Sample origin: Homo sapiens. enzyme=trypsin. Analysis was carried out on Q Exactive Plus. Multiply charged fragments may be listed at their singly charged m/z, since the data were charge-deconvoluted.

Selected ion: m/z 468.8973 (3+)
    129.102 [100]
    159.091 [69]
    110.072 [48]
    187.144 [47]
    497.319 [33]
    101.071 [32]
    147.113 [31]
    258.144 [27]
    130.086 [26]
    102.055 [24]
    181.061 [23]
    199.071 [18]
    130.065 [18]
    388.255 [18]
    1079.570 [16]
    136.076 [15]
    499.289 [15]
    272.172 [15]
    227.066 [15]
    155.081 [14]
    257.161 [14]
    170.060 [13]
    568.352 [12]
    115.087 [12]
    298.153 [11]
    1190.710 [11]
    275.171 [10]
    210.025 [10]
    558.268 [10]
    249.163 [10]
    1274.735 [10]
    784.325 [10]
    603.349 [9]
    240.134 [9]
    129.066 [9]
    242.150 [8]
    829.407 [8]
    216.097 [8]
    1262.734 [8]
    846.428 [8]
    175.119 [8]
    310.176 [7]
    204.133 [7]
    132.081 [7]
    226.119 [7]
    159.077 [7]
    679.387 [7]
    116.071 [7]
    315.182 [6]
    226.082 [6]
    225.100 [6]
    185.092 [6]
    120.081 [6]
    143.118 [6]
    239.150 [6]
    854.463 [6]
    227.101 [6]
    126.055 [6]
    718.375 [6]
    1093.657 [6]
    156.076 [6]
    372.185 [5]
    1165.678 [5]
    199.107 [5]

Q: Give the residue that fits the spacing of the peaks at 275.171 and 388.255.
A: Gap of 113.084 observed, consistent with residue mass 113.084 for leucine or isoleucine (L/I).

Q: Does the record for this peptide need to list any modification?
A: None.

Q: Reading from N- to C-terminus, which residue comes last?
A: Lysine, symbol K.

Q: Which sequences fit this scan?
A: {"EDWKQDSQLQK": "secure"}

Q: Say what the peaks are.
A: 147.113 = y(1); 275.171 = y(2); 388.255 = y(3); 603.349 = y(5); 718.375 = y(6); 846.428 = y(7); 129.102 = y(1)-H2O; 130.086 = y(1)-NH3; 257.161 = y(2)-H2O; 258.144 = y(2)-NH3; 499.289 = y(4)-NH3; 829.407 = y(7)-NH3; 227.066 = b(2)-H2O; 784.325 = b(6)-H2O; 102.055 = a(1); 372.185 = internal-KQD; 558.268 = internal-DWKQ; 101.071 = immonium Q; 159.091 = immonium W

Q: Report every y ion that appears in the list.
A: y1, y2, y3, y5, y6 and y7.